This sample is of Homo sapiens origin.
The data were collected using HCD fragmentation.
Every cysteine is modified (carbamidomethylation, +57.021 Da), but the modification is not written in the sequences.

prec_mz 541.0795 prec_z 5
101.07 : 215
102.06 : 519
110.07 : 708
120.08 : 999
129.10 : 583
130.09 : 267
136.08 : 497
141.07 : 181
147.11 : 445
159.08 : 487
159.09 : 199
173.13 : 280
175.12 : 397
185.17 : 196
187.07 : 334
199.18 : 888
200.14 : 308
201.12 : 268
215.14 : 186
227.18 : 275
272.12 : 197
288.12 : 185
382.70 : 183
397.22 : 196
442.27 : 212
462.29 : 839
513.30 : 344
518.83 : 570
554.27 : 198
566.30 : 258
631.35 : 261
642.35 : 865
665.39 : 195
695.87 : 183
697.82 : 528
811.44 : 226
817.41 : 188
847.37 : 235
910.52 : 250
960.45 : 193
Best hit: KEIAAELGEQNQELIRDPFGHHVA [fairly confident, 90%]
PTMs: none
Elemental formula: C118H185N35O38
Monoisotopic mass: 2700.3620 Da
Precursor error: -0.3 ppm
Protein: Nucleolar protein 9 (NOP9, Q86U38)
Assignments: imm(F) 120.08, b6 642.35, imm(H) 110.07, imm(E) 102.06, b5 513.30, y11(2+) 631.35, y10-NH3(2+) 566.30, imm(Q) 101.07, b4 442.27, internal AAE 272.12, y12(2+) 695.87, y7(2+) 382.70